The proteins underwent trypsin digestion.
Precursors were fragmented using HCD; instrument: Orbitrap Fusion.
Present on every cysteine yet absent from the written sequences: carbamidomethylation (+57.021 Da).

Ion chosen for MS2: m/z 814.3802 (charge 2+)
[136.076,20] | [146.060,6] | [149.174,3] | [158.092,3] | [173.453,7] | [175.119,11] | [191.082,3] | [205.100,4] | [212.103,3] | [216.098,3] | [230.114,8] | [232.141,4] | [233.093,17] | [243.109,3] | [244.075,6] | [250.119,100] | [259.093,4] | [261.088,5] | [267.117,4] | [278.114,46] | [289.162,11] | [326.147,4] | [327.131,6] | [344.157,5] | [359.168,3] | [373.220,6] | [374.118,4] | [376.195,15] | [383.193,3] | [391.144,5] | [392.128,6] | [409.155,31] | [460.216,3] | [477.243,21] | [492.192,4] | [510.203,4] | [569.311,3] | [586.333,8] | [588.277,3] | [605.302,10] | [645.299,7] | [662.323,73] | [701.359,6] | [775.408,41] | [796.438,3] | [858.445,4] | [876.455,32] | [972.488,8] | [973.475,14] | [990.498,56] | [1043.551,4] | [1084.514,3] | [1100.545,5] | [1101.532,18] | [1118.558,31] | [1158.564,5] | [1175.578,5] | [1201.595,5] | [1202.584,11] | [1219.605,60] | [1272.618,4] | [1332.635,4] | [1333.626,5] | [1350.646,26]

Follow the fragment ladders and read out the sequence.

Neutral mass 1626.746 Da (precursor m/z 814.3802, 2+).

The y series goes from the C-terminus, and its starting value is water plus a proton (19.018):
y1 175.119: +156.101 = R
y2 232.141: +57.022 = G
y3 289.162: +57.021 = G
y4 376.195: +87.033 = S
y5 477.243: +101.048 = T
y6 605.302: +128.059 = Q
y7 662.323: +57.021 = G
y8 775.408: +113.085 = L/I
y9 876.455: +101.047 = T
y10 990.498: +114.043 = N
y11 1118.558: +128.060 = Q
y12 1219.605: +101.047 = T
y13 1350.646: +131.041 = M
Final y -> MH+: 277.11 = a gap that fits N + Y (order open)

b ions read from the N-terminal end; the starting point is a proton (1.007):
b2 278.114: +277.107 = a gap that fits N + Y (order open)
b3 409.155: +131.041 = M
b4 510.203: +101.048 = T

Together the steps give <gap 277.107>MTQNTLGQTSGGR, with each open stretch written as its mass. L is written for L/I.

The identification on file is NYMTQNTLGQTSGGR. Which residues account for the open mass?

277.107 = NY (calculated 277.106)
The peptide's calculated mass is 1626.742 Da.

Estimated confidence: 99%
Peak identities: 175.12 y1+; 232.14 y2+; 289.16 y3+; 376.20 y4+; 477.24 y5+; 605.30 y6+; 662.32 y7+; 775.41 y8+; 876.46 y9+; 990.50 y10+; 1118.56 y11+; 1219.61 y12+; 1350.65 y13+; 278.11 b2+; 409.16 b3+; 510.20 b4+; 158.09 y1-NH3+; 359.17 y4-NH3+; 460.22 y5-NH3+; 588.28 y6-NH3+; 645.30 y7-NH3+; 858.45 y9-H2O+; 972.49 y10-H2O+; 973.48 y10-NH3+; 1100.55 y11-H2O+; 1101.53 y11-NH3+; 1201.60 y12-H2O+; 1202.58 y12-NH3+; 1332.64 y13-H2O+; 1333.63 y13-NH3+; 261.09 b2-NH3+; 391.14 b3-H2O+; 392.13 b3-NH3+; 492.19 b4-H2O+; 250.12 a2+; 212.10 internal TQ-H2O; 216.10 internal NT; 230.11 internal TQ; 243.11 internal QN; 326.15 internal TQN-H2O; 344.16 internal TQN; 136.08 immonium Y